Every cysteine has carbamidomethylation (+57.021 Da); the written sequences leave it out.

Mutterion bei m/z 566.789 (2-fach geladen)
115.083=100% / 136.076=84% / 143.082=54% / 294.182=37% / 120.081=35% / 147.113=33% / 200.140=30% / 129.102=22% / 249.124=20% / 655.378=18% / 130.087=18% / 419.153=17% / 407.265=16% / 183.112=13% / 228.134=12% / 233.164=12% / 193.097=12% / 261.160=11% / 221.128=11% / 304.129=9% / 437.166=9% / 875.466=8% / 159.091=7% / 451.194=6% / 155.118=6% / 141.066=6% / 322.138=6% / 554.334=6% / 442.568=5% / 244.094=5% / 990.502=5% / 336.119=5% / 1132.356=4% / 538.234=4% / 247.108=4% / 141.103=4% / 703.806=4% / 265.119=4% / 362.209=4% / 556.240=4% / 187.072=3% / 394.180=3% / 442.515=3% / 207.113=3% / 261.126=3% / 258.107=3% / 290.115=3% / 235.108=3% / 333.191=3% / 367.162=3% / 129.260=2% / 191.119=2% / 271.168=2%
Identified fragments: 147.113 y1 +K, 294.182 y2 +F, 407.265 y3 +L, 554.334 y4 +F, 655.378 y5 +T, 875.466 y7 +GY, 990.502 y8 +D, 143.082 b2 +AA, 258.107 b3 +D, 129.102 y1-H2O, 130.087 y1-NH3, 187.072 int(AD), 221.128 int(TF-CO), 233.164 int(FL-CO), 244.094 int(ADG), 247.108 int(YT-H2O), 249.124 int(TF), 261.160 int(FL), 265.119 int(YT), 304.129 int(GYT-H2O), 322.138 int(GYT), 336.119 int(DGY), 362.209 int(TFL), 437.166 int(DGYT), 120.081 immonium F, 136.076 immonium Y
Peptide: AADGYTFLFK (confidence 99%)
PTMs: none | Formula: C55H77N11O15 | Monoisotopic mass: 1131.5601 Da | Explained intensity: 63% | Neutral mass: 1131.563 Da | Stretches of unproven order: G4-Y5

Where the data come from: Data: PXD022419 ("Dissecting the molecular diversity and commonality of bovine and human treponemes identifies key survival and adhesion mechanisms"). Conditions of this sample: material: cell pellet. Digested with trypsin. Instrument used: Q Exactive.